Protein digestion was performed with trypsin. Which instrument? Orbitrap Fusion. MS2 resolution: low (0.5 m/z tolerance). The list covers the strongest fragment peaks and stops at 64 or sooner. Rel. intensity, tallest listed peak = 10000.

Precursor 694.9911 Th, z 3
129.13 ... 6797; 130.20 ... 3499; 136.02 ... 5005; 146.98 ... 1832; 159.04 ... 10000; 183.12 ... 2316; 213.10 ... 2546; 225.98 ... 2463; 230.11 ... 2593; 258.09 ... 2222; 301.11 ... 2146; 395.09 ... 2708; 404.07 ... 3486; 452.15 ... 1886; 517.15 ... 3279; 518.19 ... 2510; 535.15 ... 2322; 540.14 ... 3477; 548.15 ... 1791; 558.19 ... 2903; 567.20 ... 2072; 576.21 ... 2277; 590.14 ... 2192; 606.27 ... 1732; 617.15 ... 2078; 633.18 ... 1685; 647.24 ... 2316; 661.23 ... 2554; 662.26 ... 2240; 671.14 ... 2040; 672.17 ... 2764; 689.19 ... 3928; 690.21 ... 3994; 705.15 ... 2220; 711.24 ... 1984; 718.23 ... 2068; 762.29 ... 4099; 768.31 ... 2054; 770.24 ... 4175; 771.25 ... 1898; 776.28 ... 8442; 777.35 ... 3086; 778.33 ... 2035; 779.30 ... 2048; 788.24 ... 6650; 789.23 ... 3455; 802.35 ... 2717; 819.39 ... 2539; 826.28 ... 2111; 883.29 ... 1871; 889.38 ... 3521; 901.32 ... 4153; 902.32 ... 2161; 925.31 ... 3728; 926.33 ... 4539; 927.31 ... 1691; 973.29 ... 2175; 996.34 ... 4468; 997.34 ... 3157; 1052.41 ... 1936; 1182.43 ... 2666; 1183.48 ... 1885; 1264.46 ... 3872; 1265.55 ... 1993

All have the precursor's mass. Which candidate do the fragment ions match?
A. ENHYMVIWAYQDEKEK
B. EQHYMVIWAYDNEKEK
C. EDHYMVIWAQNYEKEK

EQHYMVIWAYDNEKEK, labeled B.

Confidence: confident, 99%
Peak identities: imm Y at 136.02, y1+ at 146.98, imm W at 159.04, a2+ at 230.11, b2+ or y2-H2O+ at 258.09, b3+ at 395.09, y3+ at 404.07, b8-H2O++ at 535.15, b4-H2O+ at 540.14, b4+ at 558.19, y5+ at 647.24, b10++ or a5+ at 661.23, b5-H2O+ at 671.14, b5-NH3+ at 672.17, y6+ at 762.29, b6-H2O+ at 770.24, b12++ at 776.28, b6+ at 788.24, b6+ 13C at 789.23, b7-H2O+ at 883.29, b7+ at 901.32, b7+ 13C at 902.32, y7+ at 925.31, y8+ at 996.34, y8+ 13C at 997.34, y9+ at 1182.43, y9+ 13C at 1183.48